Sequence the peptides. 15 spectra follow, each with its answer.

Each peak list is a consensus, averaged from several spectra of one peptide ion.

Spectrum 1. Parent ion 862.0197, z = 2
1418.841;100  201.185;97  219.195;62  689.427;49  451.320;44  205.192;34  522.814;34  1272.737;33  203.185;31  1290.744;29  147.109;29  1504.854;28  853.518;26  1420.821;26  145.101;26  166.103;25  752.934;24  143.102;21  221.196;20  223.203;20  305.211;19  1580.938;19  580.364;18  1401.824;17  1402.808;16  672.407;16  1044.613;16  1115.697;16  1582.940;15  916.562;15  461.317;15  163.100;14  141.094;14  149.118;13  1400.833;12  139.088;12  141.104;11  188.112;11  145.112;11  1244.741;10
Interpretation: [iTRAQ8plex]-RIDVQQVEK[iTRAQ8plex] [near certain]
Modified residues: an iTRAQ 8-plex tag on the N-terminus and an iTRAQ 8-plex tag on K9
Calculated monoisotopic mass: 1722.0249 Da
Intensity explained: 28%
Species: Escherichia coli
Residues the ladder does not order: I2-D3, V4-Q5
Labelled peaks:
* 305.211 = whole tag
* 451.320 = y1
* 461.317 = b1
* 522.814 = b6^2
* 580.364 = y2
* 672.407 = b3-NH3
* 689.427 = b3
* 853.518 = p-NH3^2
* 916.562 = b5
* 1044.613 = b6
* 1244.741 = y8-H2O
* 1272.737 = b8

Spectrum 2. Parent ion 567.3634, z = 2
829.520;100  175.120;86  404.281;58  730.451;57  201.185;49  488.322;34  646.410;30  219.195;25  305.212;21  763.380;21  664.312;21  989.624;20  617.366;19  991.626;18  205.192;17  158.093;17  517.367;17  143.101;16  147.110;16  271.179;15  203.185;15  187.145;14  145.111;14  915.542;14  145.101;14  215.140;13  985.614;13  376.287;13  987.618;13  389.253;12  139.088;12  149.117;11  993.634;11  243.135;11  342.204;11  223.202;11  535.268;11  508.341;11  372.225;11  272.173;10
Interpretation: [iTRAQ8plex]-VLEVTLR [near certain]
Modified residues: an iTRAQ 8-plex tag on the N-terminus
Calculated monoisotopic mass: 1132.7123 Da
Intensity explained: 49%
Species: Escherichia coli
Residues the ladder does not order: T5-L6
Labelled peaks:
* 158.093 = y1-NH3
* 175.120 = y1
* 187.145 = internal TL-CO
* 215.140 = internal TL
* 243.135 = internal LE
* 271.179 = y2-NH3
* 305.212 = whole tag
* 342.204 = internal LEV
* 372.225 = y3-NH3
* 376.287 = a1
* 389.253 = y3
* 404.281 = b1
* 488.322 = y4
* 517.367 = b2
* 617.366 = y5
* 646.410 = b3
* 730.451 = y6

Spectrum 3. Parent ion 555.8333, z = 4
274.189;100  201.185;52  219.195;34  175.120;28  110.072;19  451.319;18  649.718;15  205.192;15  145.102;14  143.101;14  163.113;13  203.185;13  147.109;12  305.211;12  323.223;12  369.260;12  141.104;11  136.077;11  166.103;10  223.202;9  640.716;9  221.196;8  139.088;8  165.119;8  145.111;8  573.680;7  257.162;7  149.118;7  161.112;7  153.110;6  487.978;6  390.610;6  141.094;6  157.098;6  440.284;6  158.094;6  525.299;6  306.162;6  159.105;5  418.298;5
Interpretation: [iTRAQ8plex]-K[iTRAQ8plex]K[iTRAQ8plex]YEQEIDVR [near certain]
Modified residues: an iTRAQ 8-plex tag on the N-terminus, an iTRAQ 8-plex tag on K1 and an iTRAQ 8-plex tag on K2
Calculated monoisotopic mass: 2219.3042 Da
Intensity explained: 38%
Species: Escherichia coli
Residues the ladder does not order: Y3-E4, Q5-E6, I7-D8
Labelled peaks:
* 136.077 = imm(Y)
* 158.094 = y1-NH3
* 175.120 = y1
* 257.162 = y2-NH3
* 274.189 = y2
* 305.211 = whole tag
* 369.260 = b1^2
* 390.610 = b2^3
* 487.978 = b4^3
* 573.680 = b6^3
* 649.718 = b8^3

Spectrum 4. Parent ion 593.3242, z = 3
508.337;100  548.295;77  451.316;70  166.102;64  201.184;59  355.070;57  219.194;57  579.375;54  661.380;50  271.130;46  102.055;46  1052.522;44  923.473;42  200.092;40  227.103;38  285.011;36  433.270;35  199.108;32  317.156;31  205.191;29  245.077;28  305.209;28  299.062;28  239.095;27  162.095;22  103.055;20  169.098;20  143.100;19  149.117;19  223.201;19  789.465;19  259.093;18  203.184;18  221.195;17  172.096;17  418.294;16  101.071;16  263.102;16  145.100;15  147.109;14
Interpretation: [iTRAQ8plex]-QDLFDEFAGK[iTRAQ8plex] [near certain]
Modified residues: an iTRAQ 8-plex tag on the N-terminus and an iTRAQ 8-plex tag on K10
Calculated monoisotopic mass: 1776.9508 Da
Intensity explained: 40%
Species: Escherichia coli
Residues the ladder does not order: F4-D5
Labelled peaks:
* 101.071 = imm(Q)
* 102.055 = imm(E)
* 305.209 = whole tag
* 433.270 = b1
* 451.316 = y1
* 508.337 = y2
* 548.295 = b2
* 579.375 = y3
* 661.380 = b3
* 923.473 = b5
* 1052.522 = b6

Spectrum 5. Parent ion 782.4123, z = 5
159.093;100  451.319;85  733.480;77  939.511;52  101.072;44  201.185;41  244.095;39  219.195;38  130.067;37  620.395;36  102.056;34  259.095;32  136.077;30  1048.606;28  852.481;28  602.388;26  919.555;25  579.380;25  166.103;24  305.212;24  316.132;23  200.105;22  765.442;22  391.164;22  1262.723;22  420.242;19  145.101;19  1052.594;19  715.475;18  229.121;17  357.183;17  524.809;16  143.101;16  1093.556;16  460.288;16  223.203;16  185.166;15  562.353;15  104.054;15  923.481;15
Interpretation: [iTRAQ8plex]-TLTIWEAQFGDFANGAQVVIDQFISSGEQK[iTRAQ8plex] [very likely]
Modified residues: an iTRAQ 8-plex tag on the N-terminus and an iTRAQ 8-plex tag on K30
Calculated monoisotopic mass: 3907.0253 Da
Intensity explained: 67%
Species: Escherichia coli
Residues the ladder does not order: T1-T3, A7-F23, G27-E28
Labelled peaks:
* 101.072 = imm(Q)
* 102.056 = imm(E)
* 159.093 = imm(W)
* 200.105 = internal AQ
* 229.121 = internal ID
* 244.095 = internal DQ
* 305.212 = whole tag
* 316.132 = internal WE
* 357.183 = internal IDQ
* 391.164 = internal DQF
* 451.319 = y1
* 562.353 = y2-NH3
* 579.380 = y2
* 602.388 = b3-H2O
* 620.395 = b3
* 715.475 = b4-H2O
* 733.480 = b4
* 765.442 = y4
* 852.481 = y5
* 919.555 = b5
* 939.511 = y6
* 1048.606 = b6
* 1052.594 = y7

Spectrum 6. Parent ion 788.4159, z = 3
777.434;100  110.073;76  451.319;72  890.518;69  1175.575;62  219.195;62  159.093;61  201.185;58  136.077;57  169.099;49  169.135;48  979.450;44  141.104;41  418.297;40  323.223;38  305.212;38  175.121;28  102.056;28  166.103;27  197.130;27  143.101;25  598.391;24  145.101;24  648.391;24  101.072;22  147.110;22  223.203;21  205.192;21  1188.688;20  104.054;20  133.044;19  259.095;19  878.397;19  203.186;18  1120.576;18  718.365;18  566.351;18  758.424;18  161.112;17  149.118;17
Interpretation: [iTRAQ8plex]-TLEEIIGQPVTC[Carbamidomethyl]SAAAGWR [very likely]
Modified residues: an iTRAQ 8-plex tag on the N-terminus and carbamidomethylation on C12
Calculated monoisotopic mass: 2362.2258 Da
Intensity explained: 39%
Species: Escherichia coli
Residues the ladder does not order: T1-E3, I6-Q8, P9-V10, S13-W18
Labelled peaks:
* 101.072 = imm(Q)
* 102.056 = imm(E)
* 133.044 = imm(C(cam))
* 159.093 = imm(W)
* 175.121 = y1
* 305.212 = whole tag
* 648.391 = b3
* 718.365 = y7
* 777.434 = b4
* 878.397 = y8
* 890.518 = b5
* 979.450 = y9
* 1175.575 = y11
* 1188.688 = b8

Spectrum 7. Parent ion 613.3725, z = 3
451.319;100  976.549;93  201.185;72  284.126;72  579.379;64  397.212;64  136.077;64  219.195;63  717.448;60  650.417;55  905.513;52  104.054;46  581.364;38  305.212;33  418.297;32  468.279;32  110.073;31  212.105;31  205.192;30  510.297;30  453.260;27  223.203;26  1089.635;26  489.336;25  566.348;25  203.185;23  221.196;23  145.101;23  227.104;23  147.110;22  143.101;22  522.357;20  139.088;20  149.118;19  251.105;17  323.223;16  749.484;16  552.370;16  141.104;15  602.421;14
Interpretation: [iTRAQ8plex]-LALDMGALVAGAK[iTRAQ8plex] [near certain]
Modified residues: an iTRAQ 8-plex tag on the N-terminus and an iTRAQ 8-plex tag on K13
Calculated monoisotopic mass: 1837.0957 Da
Intensity explained: 43%
Species: Escherichia coli
Residues the ladder does not order: M5-G6
Labelled peaks:
* 104.054 = imm(M)
* 305.212 = whole tag
* 418.297 = b1
* 451.319 = y1
* 489.336 = b2
* 522.357 = y2
* 579.379 = y3
* 602.421 = b3
* 650.417 = y4
* 717.448 = b4
* 749.484 = y5
* 905.513 = b6
* 976.549 = b7
* 1089.635 = b8

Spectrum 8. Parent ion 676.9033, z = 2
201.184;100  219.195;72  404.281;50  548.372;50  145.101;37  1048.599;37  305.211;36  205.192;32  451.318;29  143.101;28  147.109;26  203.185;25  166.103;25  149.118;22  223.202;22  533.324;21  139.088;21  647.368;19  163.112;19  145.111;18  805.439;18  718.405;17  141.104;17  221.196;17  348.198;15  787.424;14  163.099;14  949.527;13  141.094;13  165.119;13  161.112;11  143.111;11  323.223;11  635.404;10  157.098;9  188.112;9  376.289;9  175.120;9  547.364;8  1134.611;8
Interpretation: [iTRAQ8plex]-VENASPK[iTRAQ8plex] [near certain]
Modified residues: an iTRAQ 8-plex tag on the N-terminus and an iTRAQ 8-plex tag on K7
Calculated monoisotopic mass: 1351.7921 Da
Intensity explained: 31%
Species: Escherichia coli
Residues the ladder does not order: none
Labelled peaks:
* 305.211 = whole tag
* 376.289 = a1
* 404.281 = b1
* 451.318 = y1
* 533.324 = b2
* 548.372 = y2
* 635.404 = y3
* 647.368 = b3
* 718.405 = b4
* 787.424 = b5-H2O
* 805.439 = b5
* 949.527 = y6

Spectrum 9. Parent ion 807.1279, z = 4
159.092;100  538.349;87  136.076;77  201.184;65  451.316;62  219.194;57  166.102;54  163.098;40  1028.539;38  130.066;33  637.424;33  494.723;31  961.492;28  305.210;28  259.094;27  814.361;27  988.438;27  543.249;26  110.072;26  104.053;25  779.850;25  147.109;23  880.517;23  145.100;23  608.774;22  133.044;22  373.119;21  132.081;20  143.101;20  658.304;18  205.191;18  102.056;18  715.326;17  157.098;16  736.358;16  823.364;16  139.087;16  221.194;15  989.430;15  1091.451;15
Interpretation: [iTRAQ8plex]-NDAMHDPMVNESYC[Carbamidomethyl]ETFGWVSK[iTRAQ8plex] [near certain]
Modified residues: an iTRAQ 8-plex tag on the N-terminus, carbamidomethylation on C14 and an iTRAQ 8-plex tag on K22
Calculated monoisotopic mass: 3224.4827 Da
Intensity explained: 59%
Species: Escherichia coli
Residues the ladder does not order: N1-M4, H5-D6, Y13-F17, G18-W19
Labelled peaks:
* 102.056 = imm(E)
* 104.053 = imm(M)
* 110.072 = imm(H)
* 133.044 = imm(C(cam))
* 136.076 = imm(Y)
* 159.092 = imm(W)
* 305.210 = whole tag
* 451.316 = y1
* 494.723 = b6^2
* 538.349 = y2
* 543.249 = b7^2
* 608.774 = b8^2
* 637.424 = y3
* 658.304 = b9^2
* 715.326 = b10^2
* 736.358 = b4
* 779.850 = b11^2
* 814.361 = b12-H2O^2
* 823.364 = b12^2
* 880.517 = y5
* 988.438 = b6
* 989.430 = b6+i
* 1091.451 = b16-NH3^2

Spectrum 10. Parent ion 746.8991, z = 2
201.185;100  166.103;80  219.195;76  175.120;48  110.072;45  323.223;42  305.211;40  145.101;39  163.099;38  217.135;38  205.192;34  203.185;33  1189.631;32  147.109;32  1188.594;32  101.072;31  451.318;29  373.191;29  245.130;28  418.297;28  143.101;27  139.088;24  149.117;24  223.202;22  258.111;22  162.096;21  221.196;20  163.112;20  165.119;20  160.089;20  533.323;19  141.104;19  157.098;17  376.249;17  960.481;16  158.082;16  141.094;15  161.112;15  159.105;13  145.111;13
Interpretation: [iTRAQ8plex]-LDELQQEASR [very likely]
Modified residues: an iTRAQ 8-plex tag on the N-terminus
Calculated monoisotopic mass: 1491.7836 Da
Intensity explained: 17%
Residues the ladder does not order: E3-S9
Labelled peaks:
* 101.072 = imm(Q)
* 175.120 = y1
* 245.130 = y2-NH3
* 305.211 = whole tag
* 418.297 = b1
* 533.323 = b2
* 960.481 = y8

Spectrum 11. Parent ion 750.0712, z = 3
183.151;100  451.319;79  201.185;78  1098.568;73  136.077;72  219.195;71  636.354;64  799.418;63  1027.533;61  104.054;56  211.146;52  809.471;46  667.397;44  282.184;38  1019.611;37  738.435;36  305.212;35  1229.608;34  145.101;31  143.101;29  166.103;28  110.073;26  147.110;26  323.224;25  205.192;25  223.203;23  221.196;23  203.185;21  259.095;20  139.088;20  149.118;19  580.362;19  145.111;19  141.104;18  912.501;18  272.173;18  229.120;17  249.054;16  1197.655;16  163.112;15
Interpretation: [iTRAQ8plex]-TTEYIDAMPIAASEK[iTRAQ8plex] [near certain]
Modified residues: an iTRAQ 8-plex tag on the N-terminus and an iTRAQ 8-plex tag on K15
Calculated monoisotopic mass: 2247.1918 Da
Intensity explained: 62%
Species: Escherichia coli
Residues the ladder does not order: T1-E3, P9-I10
Labelled peaks:
* 104.054 = imm(M)
* 136.077 = imm(Y)
* 183.151 = internal PI-CO
* 211.146 = internal PI
* 229.120 = internal ID
* 282.184 = internal PIA
* 305.212 = whole tag
* 451.319 = y1
* 580.362 = y2
* 636.354 = b3
* 667.397 = y3
* 738.435 = y4
* 799.418 = b4
* 809.471 = y5
* 912.501 = b5
* 1019.611 = y7
* 1027.533 = b6
* 1098.568 = b7
* 1229.608 = b8

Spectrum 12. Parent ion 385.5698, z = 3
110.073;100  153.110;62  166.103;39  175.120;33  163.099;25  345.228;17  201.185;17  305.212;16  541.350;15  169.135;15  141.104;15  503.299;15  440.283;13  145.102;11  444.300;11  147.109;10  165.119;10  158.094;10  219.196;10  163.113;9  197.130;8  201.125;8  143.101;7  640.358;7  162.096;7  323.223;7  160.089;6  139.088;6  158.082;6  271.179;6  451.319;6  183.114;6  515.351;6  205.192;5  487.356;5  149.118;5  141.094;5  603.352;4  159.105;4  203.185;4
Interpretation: [iTRAQ8plex]-PLHNLTR [near certain]
Modified residues: an iTRAQ 8-plex tag on the N-terminus
Calculated monoisotopic mass: 1153.6874 Da
Intensity explained: 33%
Species: Escherichia coli
Residues the ladder does not order: P1-L2, N4-T6
Labelled peaks:
* 110.073 = imm(H)
* 158.094 = y1-NH3
* 175.120 = y1
* 305.212 = whole tag
* 487.356 = a2
* 503.299 = y4
* 515.351 = b2
* 640.358 = y5

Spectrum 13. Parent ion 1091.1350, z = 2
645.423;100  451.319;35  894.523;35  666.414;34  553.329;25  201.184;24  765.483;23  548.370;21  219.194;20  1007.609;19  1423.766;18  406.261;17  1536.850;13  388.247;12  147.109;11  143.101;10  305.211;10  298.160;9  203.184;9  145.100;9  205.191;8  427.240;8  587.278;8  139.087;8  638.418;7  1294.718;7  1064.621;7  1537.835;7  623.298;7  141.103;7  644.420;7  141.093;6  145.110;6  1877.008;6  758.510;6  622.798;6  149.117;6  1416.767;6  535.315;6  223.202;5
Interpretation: [iTRAQ8plex]-TFLVEIGTEELPPK[iTRAQ8plex] [near certain]
Modified residues: an iTRAQ 8-plex tag on the N-terminus and an iTRAQ 8-plex tag on K14
Calculated monoisotopic mass: 2180.2554 Da
Intensity explained: 66%
Species: Escherichia coli
Residues the ladder does not order: T8-E9
Labelled peaks:
* 305.211 = whole tag
* 406.261 = b1
* 451.319 = y1
* 535.315 = b2-H2O
* 548.370 = y2
* 553.329 = b2
* 638.418 = a3
* 645.423 = y3
* 666.414 = b3
* 758.510 = y4
* 765.483 = b4
* 894.523 = b5
* 1007.609 = b6
* 1064.621 = b7
* 1294.718 = b9
* 1423.766 = b10
* 1536.850 = b11
* 1537.835 = b11+i

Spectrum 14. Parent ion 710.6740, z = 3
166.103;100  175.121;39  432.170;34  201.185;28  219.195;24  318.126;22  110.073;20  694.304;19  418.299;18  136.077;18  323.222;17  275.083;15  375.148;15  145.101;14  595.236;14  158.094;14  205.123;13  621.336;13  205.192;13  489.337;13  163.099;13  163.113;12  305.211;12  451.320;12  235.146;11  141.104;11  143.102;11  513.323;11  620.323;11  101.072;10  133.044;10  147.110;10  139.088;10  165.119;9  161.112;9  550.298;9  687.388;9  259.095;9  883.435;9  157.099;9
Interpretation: [iTRAQ8plex]-MNAFDSQTEDSSPAIGR [very likely]
Modified residues: an iTRAQ 8-plex tag on the N-terminus
Calculated monoisotopic mass: 2129.0002 Da
Intensity explained: 19%
Species: Escherichia coli
Residues the ladder does not order: M1-N2, F4-D5, S6-D10, P13-G16
Labelled peaks:
* 101.072 = imm(Q)
* 158.094 = y1-NH3
* 175.121 = y1
* 305.211 = whole tag
* 513.323 = y5
* 550.298 = b2
* 621.336 = b3
* 687.388 = y7
* 883.435 = b5

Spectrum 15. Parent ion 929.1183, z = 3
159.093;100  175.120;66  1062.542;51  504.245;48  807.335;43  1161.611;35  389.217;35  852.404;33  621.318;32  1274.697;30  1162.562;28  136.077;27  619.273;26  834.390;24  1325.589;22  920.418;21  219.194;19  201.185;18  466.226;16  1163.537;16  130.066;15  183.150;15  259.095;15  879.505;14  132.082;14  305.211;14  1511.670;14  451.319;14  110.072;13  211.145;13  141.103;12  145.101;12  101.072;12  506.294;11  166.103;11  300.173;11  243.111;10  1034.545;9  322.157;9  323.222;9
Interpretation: [iTRAQ8plex]-SNN[Deamidated]GSSPLVLWYNQLGMN[Deamidated]DVDR [near certain]
Modified residues: an iTRAQ 8-plex tag on the N-terminus, deamidation on N3 and deamidation on N18
Calculated monoisotopic mass: 2784.3332 Da
Intensity explained: 75%
Species: Escherichia coli
Residues the ladder does not order: S1-N2, G4-S6, P7-L8, Y12-Q14, G16-M17, V20-D21
Labelled peaks:
* 101.072 = imm(Q)
* 136.077 = imm(Y)
* 159.093 = imm(W)
* 175.120 = y1
* 183.150 = internal PL-CO
* 211.145 = internal PL
* 243.111 = internal NQ
* 300.173 = internal LW
* 305.211 = whole tag
* 389.217 = y3
* 504.245 = y4
* 506.294 = b2
* 619.273 = y5
* 621.318 = b3
* 807.335 = y7
* 834.390 = b6-H2O
* 852.404 = b6
* 920.418 = y8
* 1034.545 = a8
* 1062.542 = b8
* 1161.611 = b9
* 1274.697 = b10
* 1325.589 = y11
* 1511.670 = y12

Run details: Sample species: Escherichia coli. Frag. method: HCD.